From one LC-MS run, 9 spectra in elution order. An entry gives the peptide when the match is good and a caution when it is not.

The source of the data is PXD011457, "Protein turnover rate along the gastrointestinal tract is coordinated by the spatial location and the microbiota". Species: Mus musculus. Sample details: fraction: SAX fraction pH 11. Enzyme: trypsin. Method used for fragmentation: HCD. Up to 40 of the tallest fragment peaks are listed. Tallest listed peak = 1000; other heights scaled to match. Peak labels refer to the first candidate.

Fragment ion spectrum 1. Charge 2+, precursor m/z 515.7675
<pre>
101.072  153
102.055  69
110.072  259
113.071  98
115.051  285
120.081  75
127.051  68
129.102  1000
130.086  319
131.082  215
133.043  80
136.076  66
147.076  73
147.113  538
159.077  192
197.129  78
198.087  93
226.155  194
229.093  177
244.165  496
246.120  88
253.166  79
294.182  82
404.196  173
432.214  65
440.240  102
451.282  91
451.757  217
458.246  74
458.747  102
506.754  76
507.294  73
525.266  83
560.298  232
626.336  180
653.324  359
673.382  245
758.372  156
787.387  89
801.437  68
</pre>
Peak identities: 147.113 y1 +K, 244.165 y2 +P, 404.196 y3 +C[+57.0215], 560.298 y4 +R, 673.382 y5 +L, 801.437 y6 +Q, 458.246 y7++ +N, 115.051 b2 +GG, 229.093 b3 +N, 626.336 b6 +QLR, 129.102 y1-H2O, 130.086 y1-NH3, 226.155 y2-H2O, 506.754 p-NH3++, 101.072 imm Q, 133.043 imm C(cam), 458.747 y7++ isotope
Likeliest peptide: GGNQLRC[+57.0215]PK at M+1 99%
Backbone bonds with an ion: 7 of 8
Protein: ATP-dependent clpX-like chaperone, mitochondrial (Clpx, Q9JHS4)
Protein positions: 100-108

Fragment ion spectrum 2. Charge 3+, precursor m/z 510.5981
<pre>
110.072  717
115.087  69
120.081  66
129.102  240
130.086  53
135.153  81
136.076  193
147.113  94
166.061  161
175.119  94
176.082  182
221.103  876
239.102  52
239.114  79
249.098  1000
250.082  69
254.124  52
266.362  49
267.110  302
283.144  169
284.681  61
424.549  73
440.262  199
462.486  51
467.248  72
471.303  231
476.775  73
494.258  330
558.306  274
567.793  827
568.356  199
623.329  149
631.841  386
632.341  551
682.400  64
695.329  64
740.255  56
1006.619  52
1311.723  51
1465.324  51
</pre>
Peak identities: 147.113 y1 +K, 471.303 y4 +PAR, 568.356 y5 +P, 284.681 y5++, 682.400 y6 +N, 476.775 y8++ +NR, 558.306 y9++ +Y, 631.841 y10++ +F, 467.248 y11+++ +H, 267.110 b2 +EH, 129.102 y1-H2O, 130.086 y1-NH3, 623.329 y10-NH3++, 249.098 b2-H2O, 239.114 a2, 110.072 imm H, 120.081 imm F, 136.076 imm Y, 632.341 y10++ isotope
Likeliest peptide: EHFYNRNPPARK at M+1 99%
Backbone bonds with an ion: 8 of 11
Protein: Polypeptide N-acetylgalactosaminyltransferase 4 (Galnt4, O08832)
Protein positions: 392-403

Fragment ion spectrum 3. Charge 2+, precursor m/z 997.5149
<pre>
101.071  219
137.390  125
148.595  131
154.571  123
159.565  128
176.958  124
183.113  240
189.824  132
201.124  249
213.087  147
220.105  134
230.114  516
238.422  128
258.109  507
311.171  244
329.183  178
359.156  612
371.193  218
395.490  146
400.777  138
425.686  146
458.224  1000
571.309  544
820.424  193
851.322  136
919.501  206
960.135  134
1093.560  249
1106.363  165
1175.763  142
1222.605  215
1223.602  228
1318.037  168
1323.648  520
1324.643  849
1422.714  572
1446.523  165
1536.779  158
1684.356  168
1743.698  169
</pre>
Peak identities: 820.424 y7, 919.501 y8 +V, 1093.560 y10 +SS, 1222.605 y11 +E, 1323.648 y12 +T, 1422.714 y13 +V, 201.124 b2 +VT, 329.183 b3 +Q, 458.224 b4 +E, 571.309 b5 +I, 183.113 b2-H2O, 311.171 b3-H2O, 230.114 internal TQ, 258.109 internal QE, 359.156 internal TQE, 371.193 internal QEI, 101.071 imm Q, 1223.602 y11 isotope, 1324.643 y12 isotope
Likeliest peptide: VTQEIVTESSVSSRQSQK at M+1 99%
Backbone bonds with an ion: 9 of 17

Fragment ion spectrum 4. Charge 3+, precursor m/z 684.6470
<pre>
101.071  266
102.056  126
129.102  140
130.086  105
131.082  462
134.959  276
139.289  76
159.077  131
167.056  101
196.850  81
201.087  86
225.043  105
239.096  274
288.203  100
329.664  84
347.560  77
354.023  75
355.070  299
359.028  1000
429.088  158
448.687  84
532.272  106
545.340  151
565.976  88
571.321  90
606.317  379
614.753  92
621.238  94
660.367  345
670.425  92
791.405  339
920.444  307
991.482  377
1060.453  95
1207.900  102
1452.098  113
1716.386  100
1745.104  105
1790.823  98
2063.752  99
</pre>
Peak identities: 545.340 y4, 660.367 y5 +D, 791.405 y6 +M, 920.444 y7 +E, 991.482 y8 +A, 159.077 b2 +SA, 1060.453 b9, 129.102 y1-H2O, 130.086 y1-NH3, 131.082 a2, 101.071 imm Q, 102.056 imm E
Likeliest peptide: SAQERC[+57.0215]QAEAEMDEIRK at M+1 90%
Backbone bonds with an ion: 6 of 16
Protein: FK506-binding protein 15 (Fkbp15, Q6P9Q6)
Protein positions: 748-764

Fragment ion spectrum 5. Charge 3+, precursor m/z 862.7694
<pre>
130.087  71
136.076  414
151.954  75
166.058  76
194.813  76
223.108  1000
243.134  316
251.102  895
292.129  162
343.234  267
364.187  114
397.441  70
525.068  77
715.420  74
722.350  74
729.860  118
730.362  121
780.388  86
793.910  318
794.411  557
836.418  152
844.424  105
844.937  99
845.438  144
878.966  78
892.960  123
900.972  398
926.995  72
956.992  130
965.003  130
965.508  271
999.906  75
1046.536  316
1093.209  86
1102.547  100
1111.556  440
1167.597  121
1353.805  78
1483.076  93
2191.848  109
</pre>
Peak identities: 793.910 y13++, 900.972 y15++ +LT, 965.003 y16++ +Q, 1046.536 y17++ +Y, 1167.597 y19++ +IE, 251.102 b2 +SY, 364.187 b3 +I, 130.087 y1-NH3, 1102.547 y18-NH3++, 223.108 a2, 243.134 internal IE, 292.129 internal YQ, 136.076 imm Y, 794.411 y13++ isotope, 965.508 y16++ isotope
Likeliest peptide: SYIEYQLTPTNTNRSVNHRYK at M+2 90%
Backbone bonds with an ion: 6 of 20
Protein: Sorting nexin-9 (Snx9, Q91VH2)
Protein positions: 268-288

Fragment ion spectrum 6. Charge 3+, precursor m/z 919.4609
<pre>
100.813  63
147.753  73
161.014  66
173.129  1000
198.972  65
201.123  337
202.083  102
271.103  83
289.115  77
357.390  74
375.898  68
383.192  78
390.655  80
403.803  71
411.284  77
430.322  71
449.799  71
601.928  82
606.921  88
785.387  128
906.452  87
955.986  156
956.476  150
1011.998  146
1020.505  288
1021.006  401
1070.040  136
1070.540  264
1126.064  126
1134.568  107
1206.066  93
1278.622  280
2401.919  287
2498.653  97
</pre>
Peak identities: 785.387 y13++, 906.452 y15++ +LE, 955.986 y16++ +V, 1020.505 y17++ +E, 1070.040 y18++ +V, 201.123 b2 +SI, 1011.998 y17-NH3++, 173.129 a2, 202.083 internal SN, 271.103 internal SNS-H2O, 289.115 internal SNS, 1021.006 y17++ isotope, 1070.540 y18++ isotope
Likeliest peptide: SISNSQVEVLENC[+57.0215]GHSVVMERPRK at M+1 80%

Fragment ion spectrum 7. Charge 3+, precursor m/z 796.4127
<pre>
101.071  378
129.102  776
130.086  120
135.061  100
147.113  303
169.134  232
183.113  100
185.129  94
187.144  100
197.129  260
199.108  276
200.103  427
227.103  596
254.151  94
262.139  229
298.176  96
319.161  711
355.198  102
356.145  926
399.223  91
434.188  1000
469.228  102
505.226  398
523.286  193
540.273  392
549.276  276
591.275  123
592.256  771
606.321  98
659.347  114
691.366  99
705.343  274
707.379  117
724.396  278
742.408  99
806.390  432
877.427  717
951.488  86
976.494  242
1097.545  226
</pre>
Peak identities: 147.113 y1 +K, 262.139 y2 +D, 1097.545 b11, 549.276 b11++, 691.366 b14++ +GKV, 129.102 y1-H2O, 130.086 y1-NH3, 199.108 b2-NH3, 298.176 b3-NH3, 540.273 b11-H2O++, 101.071 imm Q
Likeliest peptide: KSVSVTSSFSSGKVQSPFLGNDK at M+1 50% / KSVSVTSSFSSGKVQSPFLGN[+0.9840]DK 10%

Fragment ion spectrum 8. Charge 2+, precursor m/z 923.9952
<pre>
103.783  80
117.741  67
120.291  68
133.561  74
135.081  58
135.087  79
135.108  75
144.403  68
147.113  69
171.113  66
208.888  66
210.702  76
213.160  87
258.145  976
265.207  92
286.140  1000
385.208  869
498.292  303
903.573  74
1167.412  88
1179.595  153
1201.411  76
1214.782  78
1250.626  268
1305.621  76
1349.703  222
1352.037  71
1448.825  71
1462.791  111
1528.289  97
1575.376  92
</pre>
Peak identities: 147.113 y1 +K, 1179.595 y10, 1250.626 y11 +A, 1349.703 y12 +V, 1462.791 y13 +L, 286.140 b2 +[+57.0215]-DI, 385.208 b3 +V, 498.292 b4 +L, 258.145 a2, 171.113 internal VA, 213.160 internal IV
Likeliest peptide: [+57.0215]-DIVLVAYC[+57.0215]ALGSQRPK 25% / D[+57.0215]IVLVAYC[+57.0215]ALGSQRPK 10%

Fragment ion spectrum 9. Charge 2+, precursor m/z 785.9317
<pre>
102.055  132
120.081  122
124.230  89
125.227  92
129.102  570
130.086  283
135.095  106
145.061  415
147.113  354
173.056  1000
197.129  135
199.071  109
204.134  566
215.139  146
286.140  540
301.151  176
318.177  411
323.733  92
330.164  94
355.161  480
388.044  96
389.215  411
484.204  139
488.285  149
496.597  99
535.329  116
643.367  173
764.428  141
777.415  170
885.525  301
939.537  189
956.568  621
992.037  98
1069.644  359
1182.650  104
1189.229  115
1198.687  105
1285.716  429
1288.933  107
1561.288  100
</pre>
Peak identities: 147.113 y1 +K, 204.134 y2 +G, 318.177 y3 +N, 389.215 y4 +A, 488.285 y5 +V, 885.525 y8 +QRI, 956.568 y9 +A, 1069.644 y10 +I, 535.329 y10++, 1198.687 y11 +E, 1285.716 y12 +S, 643.367 y12++, 173.056 b1 +[+43.0058]-E, 286.140 b2 +L, 1182.650 b10, 129.102 y1-H2O, 130.086 y1-NH3, 301.151 y3-NH3, 939.537 y9-NH3, 355.161 b3-H2O, 484.204 b4-H2O, 145.061 a1, 777.415 p-NH3++, 330.164 internal LSE, 102.055 imm E
Likeliest peptide: [+43.0058]-ELSEIAQRIVANGK 90%
Precursor error: +0.9 ppm
Backbone bonds with an ion: 11 of 13
Protein: Fructose-bisphosphate aldolase B (Aldob, Q91Y97)
Protein positions: 15-28